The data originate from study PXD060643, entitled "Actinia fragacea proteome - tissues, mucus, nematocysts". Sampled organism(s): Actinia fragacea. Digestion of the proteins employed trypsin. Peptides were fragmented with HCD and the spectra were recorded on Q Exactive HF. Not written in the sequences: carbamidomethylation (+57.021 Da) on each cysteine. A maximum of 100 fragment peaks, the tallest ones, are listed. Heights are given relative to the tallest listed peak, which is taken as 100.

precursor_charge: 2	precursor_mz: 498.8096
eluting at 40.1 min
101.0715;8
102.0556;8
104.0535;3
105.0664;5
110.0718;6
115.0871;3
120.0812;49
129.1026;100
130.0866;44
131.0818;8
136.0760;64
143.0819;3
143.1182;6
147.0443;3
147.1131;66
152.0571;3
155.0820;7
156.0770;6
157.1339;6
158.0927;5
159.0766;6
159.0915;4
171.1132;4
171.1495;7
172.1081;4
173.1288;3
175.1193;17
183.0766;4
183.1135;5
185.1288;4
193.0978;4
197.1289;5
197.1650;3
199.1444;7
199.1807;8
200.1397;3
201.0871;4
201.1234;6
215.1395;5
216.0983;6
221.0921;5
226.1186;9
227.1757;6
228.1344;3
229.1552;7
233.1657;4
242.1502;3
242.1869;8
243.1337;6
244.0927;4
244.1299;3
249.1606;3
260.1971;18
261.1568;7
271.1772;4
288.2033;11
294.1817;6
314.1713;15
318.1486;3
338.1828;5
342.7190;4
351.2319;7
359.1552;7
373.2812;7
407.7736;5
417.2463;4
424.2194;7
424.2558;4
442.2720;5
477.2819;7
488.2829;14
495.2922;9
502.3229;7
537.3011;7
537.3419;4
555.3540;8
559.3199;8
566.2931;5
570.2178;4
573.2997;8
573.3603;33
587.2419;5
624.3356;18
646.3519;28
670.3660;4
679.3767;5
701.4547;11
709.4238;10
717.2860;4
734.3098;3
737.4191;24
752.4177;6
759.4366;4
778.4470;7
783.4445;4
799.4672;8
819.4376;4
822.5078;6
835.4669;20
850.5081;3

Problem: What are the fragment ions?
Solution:
147.1131	y1
260.1971	y2
373.2812	y3
502.3229	y4
573.3603	y5
701.4547	y6
351.2319	y6(2+)
407.7736	y7(2+)
183.0766	b2
424.2558	b4
495.2922	b5
624.3356	b6
737.4191	b7
850.5081	b8
129.1026	y1-18
130.0866	y1-17
242.1869	y2-18
555.3540	y5-18
342.7190	y6-17(2+)
477.2819	b5-18
417.2463	b8-17(2+)
155.0820	a2
709.4238	a7
822.5078	a8
314.1713	internal AEL
101.0715	imm Q
102.0556	imm E

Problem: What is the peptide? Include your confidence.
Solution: (pyro)-QALKAELLK
Confidence: secure
Runners-up: none close

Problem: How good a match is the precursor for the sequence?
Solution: The deviation from the calculated m/z of 498.8080 is +3.1 ppm.

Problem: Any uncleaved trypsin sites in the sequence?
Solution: The missed-cleavage count is 1, with no cut after K4.

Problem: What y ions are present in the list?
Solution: y1, y2, y3, y4, y5, y6 and y7.

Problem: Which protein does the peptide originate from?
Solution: Major antigen-like (LOC116302485, A0A6P8ILG1, Actinia tenebrosa), residues 1301 to 1309.